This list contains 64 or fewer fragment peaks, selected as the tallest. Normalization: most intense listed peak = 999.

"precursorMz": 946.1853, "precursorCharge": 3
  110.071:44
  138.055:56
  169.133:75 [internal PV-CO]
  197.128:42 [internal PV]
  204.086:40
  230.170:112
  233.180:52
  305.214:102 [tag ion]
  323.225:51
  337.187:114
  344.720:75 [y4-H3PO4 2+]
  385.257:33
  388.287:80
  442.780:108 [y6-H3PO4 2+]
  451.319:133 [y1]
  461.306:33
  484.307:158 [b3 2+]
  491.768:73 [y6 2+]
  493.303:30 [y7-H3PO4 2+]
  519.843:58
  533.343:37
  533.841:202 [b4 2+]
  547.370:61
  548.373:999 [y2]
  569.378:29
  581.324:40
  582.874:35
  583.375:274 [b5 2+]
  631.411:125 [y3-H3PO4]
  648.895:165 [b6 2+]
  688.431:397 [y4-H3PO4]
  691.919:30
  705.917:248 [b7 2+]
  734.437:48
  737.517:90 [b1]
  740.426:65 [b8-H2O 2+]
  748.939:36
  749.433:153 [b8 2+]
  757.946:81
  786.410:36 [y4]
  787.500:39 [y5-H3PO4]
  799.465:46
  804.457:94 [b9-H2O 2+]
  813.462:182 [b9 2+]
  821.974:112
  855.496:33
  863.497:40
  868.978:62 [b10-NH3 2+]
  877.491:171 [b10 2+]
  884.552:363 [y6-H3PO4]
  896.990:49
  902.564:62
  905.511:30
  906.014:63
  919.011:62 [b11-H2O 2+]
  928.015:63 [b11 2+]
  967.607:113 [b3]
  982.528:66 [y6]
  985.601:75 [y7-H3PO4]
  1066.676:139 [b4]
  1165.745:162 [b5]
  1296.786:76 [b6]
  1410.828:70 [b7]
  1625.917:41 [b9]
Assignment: [+304.2071]-K[+304.2071]TEVVMNSQQTPVGT[+79.9663]PK[+304.2071]
Match probability: 0.99
Could also be: none
Precursor mass error: -1.6 ppm
From protein: Paralemmin-1 (PALM, O75781)
Taxon: Homo sapiens

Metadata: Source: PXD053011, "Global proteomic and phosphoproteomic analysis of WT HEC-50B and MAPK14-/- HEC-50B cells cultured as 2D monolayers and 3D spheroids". The biological material was derived from Homo sapiens. CSK lysis, reduction/alkylation, LysC/trypsin digestion, TMTpro 16plex labelling, pooling, high pH reversed-phase fractionation, Fe-NTA phosphopeptide enrichment; nanoLC on Aurora C18, 100 min gradient, Orbitrap Exploris 480 turboTMTpro, HCD. Recorded for this sample: strain: HEC-50B; material: cells; time: 12 days culture; extract: phosphopeptides (Fe-NTA enrichment); mixed conditions: wild type and MAPK14 knockout, 2D monolayer and 3D spheroid; fraction: 2. enzyme=trypsin. The instrument was Orbitrap Exploris 480, and the fragmentation method was HCD.